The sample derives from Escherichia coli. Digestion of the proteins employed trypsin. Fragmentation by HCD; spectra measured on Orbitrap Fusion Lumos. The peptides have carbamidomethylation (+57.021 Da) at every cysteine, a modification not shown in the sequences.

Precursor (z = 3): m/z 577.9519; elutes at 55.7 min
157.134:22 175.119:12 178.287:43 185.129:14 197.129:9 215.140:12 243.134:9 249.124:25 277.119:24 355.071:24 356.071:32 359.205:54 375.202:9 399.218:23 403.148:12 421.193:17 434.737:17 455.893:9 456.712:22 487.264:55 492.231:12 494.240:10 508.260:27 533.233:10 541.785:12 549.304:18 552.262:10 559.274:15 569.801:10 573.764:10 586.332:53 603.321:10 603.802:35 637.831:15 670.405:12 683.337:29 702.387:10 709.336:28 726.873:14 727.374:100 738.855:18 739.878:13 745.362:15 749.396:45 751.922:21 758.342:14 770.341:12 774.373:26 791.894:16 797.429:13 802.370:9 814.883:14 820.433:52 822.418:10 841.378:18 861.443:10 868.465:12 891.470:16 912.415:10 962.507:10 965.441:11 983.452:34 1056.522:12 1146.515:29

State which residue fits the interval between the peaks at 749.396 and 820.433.
A difference of 71.037 is observed; it matches alanine (A), residue mass 71.037.

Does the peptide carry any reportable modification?
Yes, the peptide carries oxidation on M7.

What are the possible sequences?
ELGPEPM[+15.9949]AAAYVQPSR - firm, 99%

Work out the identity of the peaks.
175.119 y_1
359.205 y_3
487.264 y_4
586.332 y_5
749.396 y_6
375.202 y_6^2+
820.433 y_7
891.470 y_8
962.507 y_9
603.802 y_11^2+
745.362 y_14^2+
243.134 b_2
770.341 b_7
841.378 b_8
912.415 b_9
983.452 b_10
1146.515 b_11
965.441 b_10-H2O
215.140 a_2

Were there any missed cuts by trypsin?
The peptide contains none.

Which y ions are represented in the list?
y1, y3, y4, y5, y6, y7, y8, y9, y11 and y14.

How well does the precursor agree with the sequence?
+2.4 ppm, based on a calculated m/z of 577.9505.